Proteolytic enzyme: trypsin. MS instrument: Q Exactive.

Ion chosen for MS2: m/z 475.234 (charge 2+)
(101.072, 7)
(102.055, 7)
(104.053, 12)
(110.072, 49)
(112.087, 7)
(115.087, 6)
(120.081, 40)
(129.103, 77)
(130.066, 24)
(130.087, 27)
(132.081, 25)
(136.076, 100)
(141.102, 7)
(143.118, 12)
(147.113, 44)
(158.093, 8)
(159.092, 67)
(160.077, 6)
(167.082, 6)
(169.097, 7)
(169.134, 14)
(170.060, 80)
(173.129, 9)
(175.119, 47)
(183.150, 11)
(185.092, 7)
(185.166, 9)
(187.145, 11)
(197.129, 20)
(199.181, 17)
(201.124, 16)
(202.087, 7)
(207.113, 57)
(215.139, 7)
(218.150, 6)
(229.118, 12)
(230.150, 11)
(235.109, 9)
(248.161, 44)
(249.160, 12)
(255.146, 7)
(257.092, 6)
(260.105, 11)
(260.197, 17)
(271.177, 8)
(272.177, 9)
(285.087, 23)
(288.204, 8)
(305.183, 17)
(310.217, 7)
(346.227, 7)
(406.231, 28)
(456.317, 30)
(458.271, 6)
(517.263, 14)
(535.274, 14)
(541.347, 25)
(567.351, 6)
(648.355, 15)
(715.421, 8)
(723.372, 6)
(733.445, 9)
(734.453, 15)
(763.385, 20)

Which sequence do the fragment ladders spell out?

Neutral precursor mass: 948.453 Da, from m/z 475.234 at charge 2+.

In the y series, reading runs from the C-terminus and begins at water plus a proton (19.018):
y1 147.113: +128.095 = K
y2 248.161: +101.048 = T
y3 305.183: +57.022 = G
y4 406.231: +101.048 = T
y5 535.274: +129.043 = E
y6 648.355: +113.081 = L/I
y7 763.385: +115.030 = D
Step from the last y ion to MH+: 186.08 = W

Result: WDIETGTK, 948.455 Da (calculated). Note that the steps do not separate L from I.

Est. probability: 0.99
Assignments: [(102.06, "E immonium"), (129.10, "y(1)-H2O"), (130.09, "y(1)-NH3"), (147.11, "y(1)"), (159.09, "W immonium"), (230.15, "y(2)-H2O"), (248.16, "y(2)"), (305.18, "y(3)"), (406.23, "y(4)"), (517.26, "y(5)-H2O"), (535.27, "y(5)"), (648.36, "y(6)"), (763.39, "y(7)")]